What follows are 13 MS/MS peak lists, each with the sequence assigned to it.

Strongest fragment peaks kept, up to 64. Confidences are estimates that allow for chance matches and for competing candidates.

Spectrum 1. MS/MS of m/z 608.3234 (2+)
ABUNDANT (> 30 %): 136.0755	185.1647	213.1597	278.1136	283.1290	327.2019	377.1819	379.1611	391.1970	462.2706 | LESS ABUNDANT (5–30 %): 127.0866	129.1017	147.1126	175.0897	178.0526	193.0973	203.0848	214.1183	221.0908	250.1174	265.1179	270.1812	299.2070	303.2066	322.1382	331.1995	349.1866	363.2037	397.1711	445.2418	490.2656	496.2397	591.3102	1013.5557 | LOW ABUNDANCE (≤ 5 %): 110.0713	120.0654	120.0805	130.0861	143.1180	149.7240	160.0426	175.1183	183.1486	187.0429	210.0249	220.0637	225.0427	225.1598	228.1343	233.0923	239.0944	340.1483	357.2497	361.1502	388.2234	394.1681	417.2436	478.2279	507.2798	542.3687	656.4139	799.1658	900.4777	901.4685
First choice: AMLDENGKPIK
Confidence: strong, 90%
Fragment assignments: y1-H2O = 129.1017, y1-NH3 = 130.0861, y1 = 147.1126, a2 = 175.0897, b2 = 203.0848, y3 = 357.2497, y9^2 = 507.2798, y5 = 542.3687, y6 = 656.4139, y8 = 900.4777, y9 = 1013.5557

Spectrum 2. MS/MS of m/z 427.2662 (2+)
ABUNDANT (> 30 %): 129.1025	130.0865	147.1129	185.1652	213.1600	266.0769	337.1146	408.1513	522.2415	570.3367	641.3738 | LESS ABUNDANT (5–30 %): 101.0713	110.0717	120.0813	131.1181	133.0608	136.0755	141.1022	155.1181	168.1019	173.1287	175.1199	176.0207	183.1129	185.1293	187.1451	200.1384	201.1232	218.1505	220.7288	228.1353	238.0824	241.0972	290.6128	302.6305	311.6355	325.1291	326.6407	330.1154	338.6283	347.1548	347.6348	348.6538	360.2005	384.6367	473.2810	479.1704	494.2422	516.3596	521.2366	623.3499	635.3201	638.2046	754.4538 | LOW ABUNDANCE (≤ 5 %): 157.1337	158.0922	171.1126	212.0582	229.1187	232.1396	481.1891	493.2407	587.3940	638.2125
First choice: VLAPANLR
Confidence: strong, 95%
Fragment assignments: y1-NH3 = 158.0922, y1 = 175.1199, a2 = 185.1652, b2 = 213.1600, y4 = 473.2810, y5 = 570.3367, y6 = 641.3738, y7 = 754.4538

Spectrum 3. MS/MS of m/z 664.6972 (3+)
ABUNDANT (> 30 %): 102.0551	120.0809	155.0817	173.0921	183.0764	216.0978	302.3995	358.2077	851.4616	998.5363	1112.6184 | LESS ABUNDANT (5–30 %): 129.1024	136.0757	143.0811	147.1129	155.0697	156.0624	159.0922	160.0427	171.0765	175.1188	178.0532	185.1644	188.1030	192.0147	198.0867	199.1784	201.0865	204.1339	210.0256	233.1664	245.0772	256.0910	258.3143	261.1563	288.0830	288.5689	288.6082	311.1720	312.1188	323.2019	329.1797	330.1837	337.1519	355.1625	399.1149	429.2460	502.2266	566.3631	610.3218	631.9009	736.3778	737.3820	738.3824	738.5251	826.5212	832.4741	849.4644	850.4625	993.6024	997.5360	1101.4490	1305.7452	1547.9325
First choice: EAEDGDILRPGLALLAPGGK
Confidence: strong, 90%
Fragment assignments: a1 = 102.0551, y1-H2O = 129.1024, y1 = 147.1129, a2 = 173.0921, b2-H2O = 183.0764, b2 = 201.0865, y2 = 204.1339, y3 = 261.1563, int. DGD = 288.0830, b3-H2O = 312.1188, y4 = 358.2077, y5 = 429.2460, y13^2 = 631.9009, y11 = 993.6024, y16 = 1547.9325

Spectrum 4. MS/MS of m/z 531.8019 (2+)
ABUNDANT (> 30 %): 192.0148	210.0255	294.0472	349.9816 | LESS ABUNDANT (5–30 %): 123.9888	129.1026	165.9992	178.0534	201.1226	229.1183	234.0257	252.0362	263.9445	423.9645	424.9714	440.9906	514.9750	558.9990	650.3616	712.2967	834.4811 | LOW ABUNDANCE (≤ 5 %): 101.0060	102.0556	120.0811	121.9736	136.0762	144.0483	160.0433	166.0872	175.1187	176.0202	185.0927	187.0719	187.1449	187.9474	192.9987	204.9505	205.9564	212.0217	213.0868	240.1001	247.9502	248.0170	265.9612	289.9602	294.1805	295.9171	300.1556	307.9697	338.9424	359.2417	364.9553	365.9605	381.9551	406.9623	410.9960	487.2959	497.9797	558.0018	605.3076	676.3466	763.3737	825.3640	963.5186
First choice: VEALYQALR
Confidence: strong, 90%
Fragment assignments: immonium E = 102.0556, immonium Y = 136.0762, y1 = 175.1187, a2 = 201.1226, b2 = 229.1183, b3 = 300.1556, y3 = 359.2417, y4 = 487.2959, y5 = 650.3616, y7 = 834.4811, y8 = 963.5186

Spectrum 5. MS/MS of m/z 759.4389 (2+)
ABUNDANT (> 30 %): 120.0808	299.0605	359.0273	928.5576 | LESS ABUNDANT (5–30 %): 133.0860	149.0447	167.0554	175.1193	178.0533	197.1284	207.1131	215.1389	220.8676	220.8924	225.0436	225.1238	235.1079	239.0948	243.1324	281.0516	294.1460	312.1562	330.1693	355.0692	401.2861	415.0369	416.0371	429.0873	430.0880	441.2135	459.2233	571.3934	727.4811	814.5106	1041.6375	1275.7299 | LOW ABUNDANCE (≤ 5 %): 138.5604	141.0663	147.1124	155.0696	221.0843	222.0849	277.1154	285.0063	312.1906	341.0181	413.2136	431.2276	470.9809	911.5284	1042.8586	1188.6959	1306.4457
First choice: ELSFLNSGVGILLR
Confidence: very strong, 99%
Fragment assignments: immonium F = 120.0808, y1 = 175.1193, int. SF-CO = 207.1131, a2 = 215.1389, b2-H2O = 225.1238, int. SF = 235.1079, b2 = 243.1324, b3-H2O = 312.1562, b3 = 330.1693, y3 = 401.2861, b4-H2O = 459.2233, y5 = 571.3934, y7 = 727.4811, y8 = 814.5106, y9-NH3 = 911.5284, y9 = 928.5576, y10 = 1041.6375, y11 = 1188.6959, y12 = 1275.7299

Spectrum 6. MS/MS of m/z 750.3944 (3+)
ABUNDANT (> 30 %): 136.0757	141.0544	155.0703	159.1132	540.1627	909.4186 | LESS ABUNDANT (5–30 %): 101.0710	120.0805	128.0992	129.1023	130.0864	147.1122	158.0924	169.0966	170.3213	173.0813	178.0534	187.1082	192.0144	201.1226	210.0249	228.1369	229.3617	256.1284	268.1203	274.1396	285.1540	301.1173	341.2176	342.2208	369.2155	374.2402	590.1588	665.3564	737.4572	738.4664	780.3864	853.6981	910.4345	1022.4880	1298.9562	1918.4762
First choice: SVSLLGDQLNSLLEDGAYVQK
Confidence: strong, 90%
Fragment assignments: immonium Q = 101.0710, y1-H2O = 129.1023, y1-NH3 = 130.0864, immonium Y = 136.0757, y1 = 147.1122, a2 = 159.1132, b2-H2O = 169.0966, b2 = 187.1082, b3-H2O = 256.1284, b3 = 274.1396, b4-H2O = 369.2155, y3 = 374.2402, y6 = 665.3564, y7 = 780.3864, y8 = 909.4186

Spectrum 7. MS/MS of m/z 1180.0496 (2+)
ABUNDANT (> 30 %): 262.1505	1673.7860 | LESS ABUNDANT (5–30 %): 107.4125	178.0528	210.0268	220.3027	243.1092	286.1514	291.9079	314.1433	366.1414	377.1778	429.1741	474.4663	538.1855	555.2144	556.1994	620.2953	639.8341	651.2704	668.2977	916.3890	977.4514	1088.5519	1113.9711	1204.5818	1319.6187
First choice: AGNADGSIPAWDGGLATNAGSVDSR
Confidence: strong, 90%
Fragment assignments: b3 = 243.1092, y2 = 262.1505, a4 = 286.1514, b4 = 314.1433, y3 = 377.1778, b5 = 429.1741, b7-H2O = 555.2144, b7-NH3 = 556.1994, y6 = 620.2953, b8-H2O = 668.2977, y10 = 977.4514, y13 = 1204.5818, y14 = 1319.6187, y17 = 1673.7860

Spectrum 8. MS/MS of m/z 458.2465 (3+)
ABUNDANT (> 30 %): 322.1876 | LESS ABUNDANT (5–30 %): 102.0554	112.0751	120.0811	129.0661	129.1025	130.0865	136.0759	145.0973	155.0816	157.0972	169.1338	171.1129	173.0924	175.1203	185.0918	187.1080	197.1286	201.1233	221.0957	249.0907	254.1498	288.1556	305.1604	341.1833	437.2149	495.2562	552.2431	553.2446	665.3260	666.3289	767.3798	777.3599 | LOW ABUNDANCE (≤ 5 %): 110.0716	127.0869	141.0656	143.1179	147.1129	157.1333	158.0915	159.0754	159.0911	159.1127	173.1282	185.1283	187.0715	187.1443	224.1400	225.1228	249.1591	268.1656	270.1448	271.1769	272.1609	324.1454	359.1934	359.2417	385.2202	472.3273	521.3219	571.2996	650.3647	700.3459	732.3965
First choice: KGPPDLDEAFRK
Confidence: strong, 90%
Fragment assignments: immonium E = 102.0554, immonium F = 120.0811, y1-H2O = 129.1025, y1-NH3 = 130.0865, y1 = 147.1129, b5 = 495.2562, y4 = 521.3219, y5 = 650.3647

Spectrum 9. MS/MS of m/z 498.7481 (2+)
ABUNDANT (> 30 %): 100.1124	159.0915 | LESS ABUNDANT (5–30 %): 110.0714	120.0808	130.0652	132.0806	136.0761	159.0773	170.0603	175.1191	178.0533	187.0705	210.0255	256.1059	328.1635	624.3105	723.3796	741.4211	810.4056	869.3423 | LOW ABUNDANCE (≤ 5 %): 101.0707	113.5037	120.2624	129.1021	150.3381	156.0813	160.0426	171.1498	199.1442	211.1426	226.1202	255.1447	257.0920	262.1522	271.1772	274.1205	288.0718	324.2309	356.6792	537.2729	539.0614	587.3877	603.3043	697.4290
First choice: WSVSFQSR
Confidence: very strong, 99%
Fragment assignments: immonium Q = 101.0707, immonium F = 120.0808, immonium W = 159.0915, y1 = 175.1191, b2-H2O = 256.1059, y2 = 262.1522, b2 = 274.1205, y4 = 537.2729, y5 = 624.3105, y6 = 723.3796, y7 = 810.4056

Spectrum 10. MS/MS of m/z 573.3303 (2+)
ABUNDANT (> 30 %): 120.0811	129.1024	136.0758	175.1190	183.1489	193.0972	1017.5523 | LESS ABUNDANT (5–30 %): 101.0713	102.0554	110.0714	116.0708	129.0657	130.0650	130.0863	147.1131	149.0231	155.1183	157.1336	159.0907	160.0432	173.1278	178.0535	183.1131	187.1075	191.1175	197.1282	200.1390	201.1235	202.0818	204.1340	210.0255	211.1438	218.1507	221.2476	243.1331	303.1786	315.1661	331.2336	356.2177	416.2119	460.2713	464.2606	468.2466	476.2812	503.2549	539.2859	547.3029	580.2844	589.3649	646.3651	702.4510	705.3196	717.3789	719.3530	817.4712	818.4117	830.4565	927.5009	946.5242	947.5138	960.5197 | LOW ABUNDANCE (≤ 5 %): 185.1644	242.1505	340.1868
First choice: KAEDLLSTLR
Confidence: very strong, 99%
Fragment assignments: immonium E = 102.0554, y1 = 175.1190, b2-NH3 = 183.1131, b2 = 200.1390, y4 = 476.2812, b5-H2O = 539.2859, y5 = 589.3649, y6 = 702.4510, y7 = 817.4712, y8 = 946.5242, y9 = 1017.5523

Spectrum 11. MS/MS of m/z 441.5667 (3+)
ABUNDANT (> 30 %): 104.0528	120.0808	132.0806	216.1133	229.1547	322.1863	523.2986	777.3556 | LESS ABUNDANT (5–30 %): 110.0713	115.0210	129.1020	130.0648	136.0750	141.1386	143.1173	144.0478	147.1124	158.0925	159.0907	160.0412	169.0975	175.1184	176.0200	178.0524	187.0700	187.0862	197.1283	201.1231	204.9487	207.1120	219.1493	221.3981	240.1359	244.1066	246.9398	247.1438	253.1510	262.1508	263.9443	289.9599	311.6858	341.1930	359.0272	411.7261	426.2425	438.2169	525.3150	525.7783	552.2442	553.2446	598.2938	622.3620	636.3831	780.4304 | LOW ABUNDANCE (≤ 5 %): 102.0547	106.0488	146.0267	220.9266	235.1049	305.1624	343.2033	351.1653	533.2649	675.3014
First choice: GWEGLSAPAIHGK
Confidence: strong, 90%
Fragment assignments: immonium E = 102.0547, immonium H = 110.0713, y1-H2O = 129.1020, y1 = 147.1124, immonium W = 159.0907, a2 = 216.1133, b2 = 244.1066, y6^2 = 311.6858, y3 = 341.1930, y5 = 525.3150, y6 = 622.3620, y8 = 780.4304

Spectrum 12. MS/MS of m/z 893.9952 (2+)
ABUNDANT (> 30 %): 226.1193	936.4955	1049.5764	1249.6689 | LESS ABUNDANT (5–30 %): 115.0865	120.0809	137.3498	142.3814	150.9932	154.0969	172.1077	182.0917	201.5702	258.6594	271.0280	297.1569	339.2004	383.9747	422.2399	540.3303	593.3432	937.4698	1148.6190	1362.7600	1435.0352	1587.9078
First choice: QAPQLTVLGTQGLTGFR
Confidence: strong, 90%
Fragment assignments: immonium F = 120.0809, a2 = 172.1077, b2-H2O = 182.0917, int. PQ = 226.1193, b3 = 297.1569, y5 = 593.3432, y9 = 936.4955, y10 = 1049.5764, y15 = 1587.9078

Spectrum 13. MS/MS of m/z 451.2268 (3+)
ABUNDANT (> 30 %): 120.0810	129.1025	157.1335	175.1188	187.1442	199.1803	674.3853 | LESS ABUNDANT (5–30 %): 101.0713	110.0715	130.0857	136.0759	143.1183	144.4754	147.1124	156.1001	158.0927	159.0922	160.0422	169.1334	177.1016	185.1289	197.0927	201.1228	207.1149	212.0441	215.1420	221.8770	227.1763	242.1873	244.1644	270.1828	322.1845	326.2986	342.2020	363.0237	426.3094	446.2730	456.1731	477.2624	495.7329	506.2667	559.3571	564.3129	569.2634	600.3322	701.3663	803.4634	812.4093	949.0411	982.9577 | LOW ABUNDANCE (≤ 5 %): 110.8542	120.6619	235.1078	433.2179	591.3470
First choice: TLFSSDHELFR
Confidence: very strong, 99%
Fragment assignments: immonium H = 110.0715, immonium F = 120.0810, y1-NH3 = 158.0927, y1 = 175.1188, a2 = 187.1442, b2 = 215.1420, y2 = 322.1845, y8^2 = 495.7329, y4 = 564.3129, y9^2 = 569.2634, y5 = 701.3663

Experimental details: Protease for the digest: trypsin. Analysis was carried out on Orbitrap Fusion. The peak lists were processed by MaxQuant, which moves fragments of known charge to their 1+ m/z.